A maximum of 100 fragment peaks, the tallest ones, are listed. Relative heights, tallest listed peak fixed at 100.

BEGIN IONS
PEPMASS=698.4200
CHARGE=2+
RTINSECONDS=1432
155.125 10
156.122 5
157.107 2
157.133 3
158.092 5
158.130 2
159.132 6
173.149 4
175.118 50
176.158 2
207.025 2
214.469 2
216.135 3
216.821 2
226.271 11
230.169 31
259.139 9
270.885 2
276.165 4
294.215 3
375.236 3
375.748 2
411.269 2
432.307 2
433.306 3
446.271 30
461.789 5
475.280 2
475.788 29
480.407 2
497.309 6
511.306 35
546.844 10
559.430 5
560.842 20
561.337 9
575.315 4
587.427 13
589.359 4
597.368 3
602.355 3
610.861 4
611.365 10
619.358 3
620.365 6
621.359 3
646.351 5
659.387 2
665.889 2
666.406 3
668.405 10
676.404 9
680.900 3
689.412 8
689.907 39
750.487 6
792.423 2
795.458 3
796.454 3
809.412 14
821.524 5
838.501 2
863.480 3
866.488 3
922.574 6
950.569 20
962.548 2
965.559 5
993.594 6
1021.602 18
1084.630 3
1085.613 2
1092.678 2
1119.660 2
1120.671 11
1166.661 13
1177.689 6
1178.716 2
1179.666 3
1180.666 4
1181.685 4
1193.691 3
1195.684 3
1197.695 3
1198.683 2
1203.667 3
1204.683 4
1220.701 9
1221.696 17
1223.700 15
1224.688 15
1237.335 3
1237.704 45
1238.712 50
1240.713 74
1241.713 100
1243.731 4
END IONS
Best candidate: (+229.16)-K(+229.16)YAEAVTR
Confidence: secure
PTMs: a TMT 6/10/11-plex tag on the N-terminus and a TMT 6/10/11-plex tag on K1
Molecular formula: C57[13C]8H108N14[15N]2O17
Theoretical neutral mass: 1394.8287 Da
Bond coverage: 7 of 7
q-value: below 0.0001
Protein: Phosphoglycerate kinase 1 (PGK1, P00558)
Organism: Homo sapiens
Residues the ladder does not order: none
Ions assigned: 157.107 y1-H2O | 158.092 y1-NH3 | 175.118 y1 | 230.169 cleaved tag | 259.139 y2-NH3 | 276.165 y2 | 375.236 y3 | 446.271 y4 | 475.788 b4^2 | 511.306 b5^2 | 559.430 a1 | 560.842 b6^2 | 575.315 y5 | 587.427 b1 | 602.355 b7-H2O^2 | 611.365 b7^2 | 646.351 y6 | 689.412 p-H2O^2 | 689.907 p-NH3^2 | 750.487 b2 | 809.412 y7 | 821.524 b3 | 922.574 a4 | 950.569 b4 | 1021.602 b5 | 1092.678 a6 | 1120.671 b6 | 1204.683 b7-NH3

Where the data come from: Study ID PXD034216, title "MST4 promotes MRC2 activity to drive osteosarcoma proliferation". The sample under study is from Homo sapiens. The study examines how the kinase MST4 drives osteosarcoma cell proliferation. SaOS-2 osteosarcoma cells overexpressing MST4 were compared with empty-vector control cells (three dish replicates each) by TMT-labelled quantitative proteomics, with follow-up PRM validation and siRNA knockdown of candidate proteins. Conditions of this sample: strain: SaOS-2; material: osteosarcoma cells; tmt mix: MST4 overexpression and empty vector control, three replicates each. Protein cleavage by trypsin. Tandem mass spectra were obtained on Orbitrap Fusion by means of HCD fragmentation.